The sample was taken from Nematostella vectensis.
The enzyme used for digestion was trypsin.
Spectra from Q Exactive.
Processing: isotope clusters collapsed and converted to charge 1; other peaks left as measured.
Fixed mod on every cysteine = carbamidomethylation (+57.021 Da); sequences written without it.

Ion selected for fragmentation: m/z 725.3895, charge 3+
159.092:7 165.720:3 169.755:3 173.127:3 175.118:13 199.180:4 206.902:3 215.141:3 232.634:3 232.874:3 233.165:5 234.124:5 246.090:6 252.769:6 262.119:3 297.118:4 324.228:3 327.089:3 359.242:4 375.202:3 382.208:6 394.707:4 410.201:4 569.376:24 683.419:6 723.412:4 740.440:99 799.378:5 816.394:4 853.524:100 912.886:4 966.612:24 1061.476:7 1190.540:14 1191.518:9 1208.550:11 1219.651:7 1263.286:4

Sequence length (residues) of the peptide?
Peptide length = 19 residues.

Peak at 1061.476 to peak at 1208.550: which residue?
They sit 147.074 apart, and that matches phenylalanine (F) (residue mass 147.068).

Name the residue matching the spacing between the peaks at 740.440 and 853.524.
It works out to 113.084, which fits leucine or isoleucine (L/I) (residue mass 113.084).

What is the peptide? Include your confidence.
QQGLQNFMNFILGNPLLAR, 99%

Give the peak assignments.
y8 = 853.524; y7 = 740.440; y5 = 569.376; y9 = 966.612; b10-H2O = 1190.540; y1 = 175.118; b10 = 1208.550; b10-NH3 = 1191.518; b9 = 1061.476; LGNP internal = 382.208; y6 = 683.419; MN internal = 246.090; b7-NH3 = 799.378; NF-CO internal = 234.124; b4-NH3 = 410.201; b3-NH3 = 297.118; y3 = 359.242; y7-NH3 = 723.412; b7 = 816.394; NFI internal = 375.202; PLL internal = 324.228; NF internal = 262.119

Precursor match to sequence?
The expected m/z is 725.3895, making the error 0.0 ppm.

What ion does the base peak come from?
mz=853.524; ion=y8; description=the last 8 residues (LGNPLLAR), charge 1+

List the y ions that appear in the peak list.
y1, y3, y5, y6, y7, y8 and y9.

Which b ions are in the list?
b7, b9 and b10.